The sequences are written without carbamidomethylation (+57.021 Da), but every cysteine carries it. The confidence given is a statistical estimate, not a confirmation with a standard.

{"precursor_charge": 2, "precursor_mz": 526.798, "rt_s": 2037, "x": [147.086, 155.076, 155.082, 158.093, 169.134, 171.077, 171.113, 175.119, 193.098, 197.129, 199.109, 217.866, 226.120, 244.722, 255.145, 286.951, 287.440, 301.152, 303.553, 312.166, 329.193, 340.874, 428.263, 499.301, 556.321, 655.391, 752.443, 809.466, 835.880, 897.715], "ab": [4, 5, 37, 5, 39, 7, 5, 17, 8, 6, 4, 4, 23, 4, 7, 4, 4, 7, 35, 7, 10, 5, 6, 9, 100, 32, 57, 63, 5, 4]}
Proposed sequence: GSVGPVGAVGPR
P(correct): 99%
Modified residues: none
Formula: C45H77N15O14
Calculated mass: 1051.5774 Da
Intensity explained: 82%
Bond coverage: 8 of 11
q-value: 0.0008
Species: Equus caballus
Observed mass: 1051.581 Da
Peptide ends: one end was not made by the enzyme
Fragment annotation: 155.082: int(GP); 158.093: y1-NH3; 169.134: int(PV-CO); 171.113: int(AV); 175.119: y1; 197.129: int(PV); 226.120: b3-H2O; 255.145: y2-NH3; 301.152: b4; 312.166: y3-NH3; 329.193: y3; 428.263: y4; 499.301: y5; 556.321: y6; 655.391: y7; 752.443: y8; 809.466: y9

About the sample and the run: Sample: Equus caballus. Conditions of this sample: material: dentin. The protease used was trypsin. Spectra were acquired on Q Exactive HF.